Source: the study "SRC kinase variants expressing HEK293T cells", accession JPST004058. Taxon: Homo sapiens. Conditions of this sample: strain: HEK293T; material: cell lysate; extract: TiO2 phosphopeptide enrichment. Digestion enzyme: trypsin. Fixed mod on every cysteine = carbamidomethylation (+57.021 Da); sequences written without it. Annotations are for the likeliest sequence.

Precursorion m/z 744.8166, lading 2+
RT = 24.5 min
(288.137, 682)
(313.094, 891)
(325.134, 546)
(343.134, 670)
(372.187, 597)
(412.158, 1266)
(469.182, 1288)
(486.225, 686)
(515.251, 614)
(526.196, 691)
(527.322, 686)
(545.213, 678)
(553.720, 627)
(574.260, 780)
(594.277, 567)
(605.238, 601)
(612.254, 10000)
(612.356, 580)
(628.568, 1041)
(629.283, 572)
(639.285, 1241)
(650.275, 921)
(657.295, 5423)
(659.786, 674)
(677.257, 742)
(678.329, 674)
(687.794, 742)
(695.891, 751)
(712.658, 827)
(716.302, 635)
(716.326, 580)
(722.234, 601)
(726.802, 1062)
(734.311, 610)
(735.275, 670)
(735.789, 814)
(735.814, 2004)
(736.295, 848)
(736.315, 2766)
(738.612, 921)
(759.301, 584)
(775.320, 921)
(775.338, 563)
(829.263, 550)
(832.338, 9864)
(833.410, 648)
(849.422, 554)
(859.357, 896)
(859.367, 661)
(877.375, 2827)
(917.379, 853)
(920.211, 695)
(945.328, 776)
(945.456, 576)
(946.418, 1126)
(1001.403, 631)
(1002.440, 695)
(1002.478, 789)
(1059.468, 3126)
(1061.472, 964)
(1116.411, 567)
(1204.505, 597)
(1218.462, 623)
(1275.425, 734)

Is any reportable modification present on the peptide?
Yes, it carries phosphorylation on Y14.

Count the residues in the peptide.
16 residues long.

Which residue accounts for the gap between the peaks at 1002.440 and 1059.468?
Observed 57.028, residue mass 57.021, matched to glycine (G).

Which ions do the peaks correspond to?
612.25 (y4), 832.34 (y6), 657.30 (b10), 1059.47 (y9), 877.38 (b12), 736.32 (parent-H2O(2+) 13C), 735.81 (parent-H2O(2+)), 469.18 (b8-H2O), 412.16 (b7-H2O), 639.29 (b10-H2O), 650.28 (y13-H2O(2+)), 775.32 (y5), 736.30 (parent-NH3(2+)), 687.79 (y14(2+)), 1002.44 (y8), 526.20 (b9-H2O), 343.13 (b6), 859.37 (b12-H2O), 716.30 (y15(2+))

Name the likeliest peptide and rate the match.
1. GGGGGGSGGIGYPY(ph)PR [99%]